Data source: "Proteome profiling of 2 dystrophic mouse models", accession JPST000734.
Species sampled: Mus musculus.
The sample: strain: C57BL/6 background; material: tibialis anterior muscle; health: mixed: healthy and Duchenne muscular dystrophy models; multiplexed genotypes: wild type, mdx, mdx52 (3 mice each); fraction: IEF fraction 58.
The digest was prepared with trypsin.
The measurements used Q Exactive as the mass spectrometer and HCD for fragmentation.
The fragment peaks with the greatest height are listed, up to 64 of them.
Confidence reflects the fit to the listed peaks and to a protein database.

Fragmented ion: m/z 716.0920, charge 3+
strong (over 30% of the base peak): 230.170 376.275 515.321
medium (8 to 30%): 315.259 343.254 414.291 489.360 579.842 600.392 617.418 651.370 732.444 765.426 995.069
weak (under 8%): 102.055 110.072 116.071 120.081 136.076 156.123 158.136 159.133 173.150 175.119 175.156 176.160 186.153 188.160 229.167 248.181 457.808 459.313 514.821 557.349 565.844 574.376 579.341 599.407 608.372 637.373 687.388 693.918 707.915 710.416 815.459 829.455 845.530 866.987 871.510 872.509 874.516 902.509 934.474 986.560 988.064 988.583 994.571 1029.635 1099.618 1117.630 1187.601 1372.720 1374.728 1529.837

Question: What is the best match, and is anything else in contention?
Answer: (+229.16)-IAE(+14.02)K(+229.16)DEE(+14.02)IDQLK(+229.16)
ID confidence: fairly high

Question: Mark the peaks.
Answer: 102.055 [imm. E], 230.170 [cleaved tag], 315.259 [a1], 343.254 [b1], 376.275 [y1], 414.291 [b2], 457.808 [b4(2+)], 489.360 [y2], 515.321 [b5(2+)], 557.349 [b3], 579.842 [b6(2+)], 599.407 [y3-H2O], 600.392 [y3-NH3], 617.418 [y3], 651.370 [b7(2+)], 687.388 [internal-AE(+14.02)K(+229.16)D], 707.915 [b8(2+)], 710.416 [prec-NH3(3+)], 732.444 [y4], 765.426 [b9(2+)], 829.455 [b10(2+)], 845.530 [y5], 866.987 [y10(2+)], 902.509 [y11(2+)], 988.583 [y6], 1029.635 [b5], 1099.618 [y7-H2O], 1117.630 [y7], 1529.837 [b9]

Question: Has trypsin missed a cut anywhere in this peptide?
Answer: The sequence shows 1: after K4.